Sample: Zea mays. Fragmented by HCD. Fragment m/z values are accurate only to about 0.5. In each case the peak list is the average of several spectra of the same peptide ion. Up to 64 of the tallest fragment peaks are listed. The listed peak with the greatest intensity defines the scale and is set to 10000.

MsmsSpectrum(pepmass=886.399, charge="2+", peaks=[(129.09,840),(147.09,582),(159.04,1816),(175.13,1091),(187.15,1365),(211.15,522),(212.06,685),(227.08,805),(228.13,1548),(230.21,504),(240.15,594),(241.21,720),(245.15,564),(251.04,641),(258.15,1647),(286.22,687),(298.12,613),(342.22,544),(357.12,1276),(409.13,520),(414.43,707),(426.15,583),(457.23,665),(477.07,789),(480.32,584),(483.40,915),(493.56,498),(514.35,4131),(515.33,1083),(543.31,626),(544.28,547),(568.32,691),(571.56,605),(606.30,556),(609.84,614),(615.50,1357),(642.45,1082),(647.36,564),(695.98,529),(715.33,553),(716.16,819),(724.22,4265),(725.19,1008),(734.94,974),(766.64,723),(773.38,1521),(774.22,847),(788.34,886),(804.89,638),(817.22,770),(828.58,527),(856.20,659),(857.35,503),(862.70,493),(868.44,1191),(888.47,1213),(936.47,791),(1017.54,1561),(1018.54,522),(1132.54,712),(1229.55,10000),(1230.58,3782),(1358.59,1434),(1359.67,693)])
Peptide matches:
#1 SVVQEPDEDMQPGGGAR: 0.99
Modified residues: none
Formula: C71H114N22O29S
Intensity explained: 54%
Marked peaks: a2 = 159.04, y1 = 175.13, b2 = 187.15, y2-H2O = 228.13, a3 = 258.15, y4-H2O = 342.22, y6 = 514.35, b5 = 543.31, y12-H2O²⁺ = 606.30, y12²⁺ = 615.50, y7 = 642.45, y14-H2O²⁺ = 734.94, y8 = 773.38, y8 isotope = 774.22, y9 = 888.47, y10 = 1017.54, y10 isotope = 1018.54, y11 = 1132.54, y12 = 1229.55, y12 isotope = 1230.58, y13 = 1358.59, y13 isotope = 1359.67